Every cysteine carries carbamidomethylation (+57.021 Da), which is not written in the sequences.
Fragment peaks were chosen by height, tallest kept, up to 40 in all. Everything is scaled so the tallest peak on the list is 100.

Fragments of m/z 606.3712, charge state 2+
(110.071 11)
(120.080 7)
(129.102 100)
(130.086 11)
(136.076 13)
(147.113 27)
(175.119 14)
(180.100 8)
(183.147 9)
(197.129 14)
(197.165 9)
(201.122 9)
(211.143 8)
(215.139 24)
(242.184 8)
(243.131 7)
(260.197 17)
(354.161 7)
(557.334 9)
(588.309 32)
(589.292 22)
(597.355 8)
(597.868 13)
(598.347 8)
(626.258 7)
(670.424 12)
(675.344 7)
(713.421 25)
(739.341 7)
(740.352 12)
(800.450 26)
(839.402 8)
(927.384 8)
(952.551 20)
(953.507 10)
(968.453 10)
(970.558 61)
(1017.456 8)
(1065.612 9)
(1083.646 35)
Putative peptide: KLGLSPLNELK
P(correct): 99%
Also possible: nothing close
Theoretical neutral mass: 1210.7285 Da
Share of listed intensity explained: 59%
Bond coverage: 6 of 10
Fragment assignments:
- 129.102: y1-18
- 130.086: y1-17
- 147.113: y1
- 183.147: int PL-28
- 201.122: int LS
- 211.143: int PL
- 242.184: b2
- 260.197: y2
- 597.355: precursor-18(2+)
- 597.868: precursor-17(2+)
- 598.347: y5-18
- 713.421: y6
- 800.450: y7
- 952.551: b9
- 970.558: y9
- 1065.612: b10
- 1083.646: y10

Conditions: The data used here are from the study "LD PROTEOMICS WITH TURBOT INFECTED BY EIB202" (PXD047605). The analysed material came from Scophthalmus maximus. Proteolysis: trypsin. The mass spectrometer used was Q Exactive HF, with HCD as the fragmentation method.